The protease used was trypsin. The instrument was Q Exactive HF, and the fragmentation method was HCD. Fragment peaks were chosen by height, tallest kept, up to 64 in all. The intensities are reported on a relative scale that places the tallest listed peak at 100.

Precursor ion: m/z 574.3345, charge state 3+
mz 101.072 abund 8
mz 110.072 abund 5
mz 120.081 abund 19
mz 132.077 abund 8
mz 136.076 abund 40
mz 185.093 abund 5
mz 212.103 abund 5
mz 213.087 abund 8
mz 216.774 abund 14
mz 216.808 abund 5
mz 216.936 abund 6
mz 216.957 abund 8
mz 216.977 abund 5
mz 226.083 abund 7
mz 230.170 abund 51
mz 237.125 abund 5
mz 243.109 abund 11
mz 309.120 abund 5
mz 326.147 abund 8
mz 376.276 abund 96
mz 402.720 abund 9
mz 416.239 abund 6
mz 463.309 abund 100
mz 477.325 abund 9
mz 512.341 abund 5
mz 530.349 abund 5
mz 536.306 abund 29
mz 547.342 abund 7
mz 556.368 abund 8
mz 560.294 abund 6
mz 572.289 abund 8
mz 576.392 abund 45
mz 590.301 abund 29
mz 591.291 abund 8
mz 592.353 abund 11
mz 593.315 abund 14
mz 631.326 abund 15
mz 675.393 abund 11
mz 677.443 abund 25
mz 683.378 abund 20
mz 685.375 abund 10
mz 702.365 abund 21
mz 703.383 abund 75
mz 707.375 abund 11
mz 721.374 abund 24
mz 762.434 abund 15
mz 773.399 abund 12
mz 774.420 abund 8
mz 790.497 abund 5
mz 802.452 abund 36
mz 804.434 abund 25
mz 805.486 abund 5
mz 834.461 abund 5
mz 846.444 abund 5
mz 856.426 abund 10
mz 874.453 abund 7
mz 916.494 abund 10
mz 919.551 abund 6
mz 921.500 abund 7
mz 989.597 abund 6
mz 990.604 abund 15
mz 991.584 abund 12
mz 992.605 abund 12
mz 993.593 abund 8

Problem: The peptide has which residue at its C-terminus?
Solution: K = lysine.

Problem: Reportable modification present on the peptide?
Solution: The answer is yes: a TMT 6/10/11-plex tag on the N-terminus and a TMT 6/10/11-plex tag on K12.

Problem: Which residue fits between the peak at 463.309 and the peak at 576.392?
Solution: It works out to 113.083, which fits leucine or isoleucine (L/I) (residue mass 113.084).

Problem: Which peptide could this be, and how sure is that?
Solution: [TMT6plex]-ADSSLVNQTISK[TMT6plex] [99%]

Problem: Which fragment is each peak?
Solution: y1 376.276, y2 463.309, y3 576.392, y4 677.443, y6 919.551, b2 416.239, b4 590.301, b5 703.383, b6 802.452, b7 916.494, b4-H2O 572.289, b5-H2O 685.375, a5 675.393, NQ internal 243.109, immonium Q 101.072, cleaved tag 230.170

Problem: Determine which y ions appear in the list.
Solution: y1, y2, y3, y4 and y6.

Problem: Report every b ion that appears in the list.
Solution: b2, b4, b5, b6 and b7.

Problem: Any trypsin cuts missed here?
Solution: It has none.

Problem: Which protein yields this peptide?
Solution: Coiled-coil domain-containing protein 91 (Ccdc91, Q6AY97), residues 77 to 88 (not unique: other genes encoding it, 1).